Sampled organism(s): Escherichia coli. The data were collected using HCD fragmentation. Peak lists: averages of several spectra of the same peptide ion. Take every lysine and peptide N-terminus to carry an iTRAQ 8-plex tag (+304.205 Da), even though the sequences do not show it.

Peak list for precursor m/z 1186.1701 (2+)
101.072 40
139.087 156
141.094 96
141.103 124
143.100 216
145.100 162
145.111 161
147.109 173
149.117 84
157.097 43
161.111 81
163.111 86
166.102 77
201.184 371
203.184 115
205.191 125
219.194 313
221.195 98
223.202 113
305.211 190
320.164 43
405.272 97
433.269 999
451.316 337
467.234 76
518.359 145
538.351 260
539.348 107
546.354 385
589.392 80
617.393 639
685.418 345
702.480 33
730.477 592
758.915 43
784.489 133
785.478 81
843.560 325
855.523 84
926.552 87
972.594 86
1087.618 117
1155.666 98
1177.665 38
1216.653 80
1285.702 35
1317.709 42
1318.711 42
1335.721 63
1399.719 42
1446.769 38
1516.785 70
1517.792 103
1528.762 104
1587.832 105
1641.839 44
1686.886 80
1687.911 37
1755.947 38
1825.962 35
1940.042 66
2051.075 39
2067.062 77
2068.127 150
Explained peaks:
  101.072 immonium Q
  305.211 intact tag
  405.272 a1+
  433.269 b1+
  451.316 y1+
  518.359 a2+
  538.351 y2+
  539.348 y2+ M+1
  546.354 b2+
  589.392 a3+
  617.393 b3+
  685.418 y3+
  702.480 a4+
  730.477 b4+
  784.489 y4+
  843.560 b5+
  855.523 y5+
  926.552 y6+
  972.594 b6+
  1087.618 b7+
  1155.666 y8+
  1177.665 precursor-NH3++
  1216.653 b8+
  1317.709 b9+
  1318.711 b9+ M+1
  1399.719 y10+
  1516.785 b11+
  1517.792 b11+ M+1
  1528.762 y11+
  1587.832 b12+
  1641.839 y12+
  1686.886 b13+
  1687.911 b13+ M+1
  1825.962 y14+
Call: QLALIEDETQAAVFSK
Conf.: very high, 99%
Modified residues: only the fixed ones
Elemental formula: C92[13C]14H175N25[15N]2O33
Bonds covered: 15 of 15